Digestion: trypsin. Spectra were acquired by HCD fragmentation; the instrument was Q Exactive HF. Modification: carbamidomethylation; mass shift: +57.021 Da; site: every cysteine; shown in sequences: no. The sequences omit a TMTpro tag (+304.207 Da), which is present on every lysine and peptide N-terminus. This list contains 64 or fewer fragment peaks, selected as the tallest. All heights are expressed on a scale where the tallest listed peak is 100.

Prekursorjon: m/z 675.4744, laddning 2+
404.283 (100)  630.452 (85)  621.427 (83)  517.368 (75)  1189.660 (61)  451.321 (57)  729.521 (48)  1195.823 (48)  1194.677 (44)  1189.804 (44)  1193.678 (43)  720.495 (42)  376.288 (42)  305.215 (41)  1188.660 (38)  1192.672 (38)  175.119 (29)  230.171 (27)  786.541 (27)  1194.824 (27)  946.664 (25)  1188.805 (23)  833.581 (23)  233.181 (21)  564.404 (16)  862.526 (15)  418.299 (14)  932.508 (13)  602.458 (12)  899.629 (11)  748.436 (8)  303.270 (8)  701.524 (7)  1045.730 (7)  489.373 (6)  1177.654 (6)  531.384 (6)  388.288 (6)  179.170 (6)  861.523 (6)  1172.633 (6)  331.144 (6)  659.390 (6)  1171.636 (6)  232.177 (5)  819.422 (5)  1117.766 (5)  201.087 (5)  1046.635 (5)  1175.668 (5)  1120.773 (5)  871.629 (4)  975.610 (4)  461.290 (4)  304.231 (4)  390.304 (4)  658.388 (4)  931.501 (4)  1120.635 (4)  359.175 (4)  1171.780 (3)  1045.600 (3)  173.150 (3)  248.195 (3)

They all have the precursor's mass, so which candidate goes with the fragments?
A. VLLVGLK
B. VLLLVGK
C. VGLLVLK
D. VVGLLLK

A
b and y ions with a match: 12 for A, 8 for B, 6 for C and 6 for D.

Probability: 0.99
Peak labels:
* 451.321 = y1
* 564.404 = y2
* 621.427 = y3
* 720.495 = y4
* 833.581 = y5
* 946.664 = y6
* 404.283 = b1
* 517.368 = b2
* 630.452 = b3
* 729.521 = b4
* 786.541 = b5
* 899.629 = b6
* 376.288 = a1
* 489.373 = a2
* 602.458 = a3
* 701.524 = a4
* 871.629 = a6
* 305.215 = whole tag
Apparently also in the isolation window: LLCGLLAER/2 at m/z 674.90, with y1 175.119, b2 531.384, y6 658.388, b4 748.436, b5 861.523, y8 931.501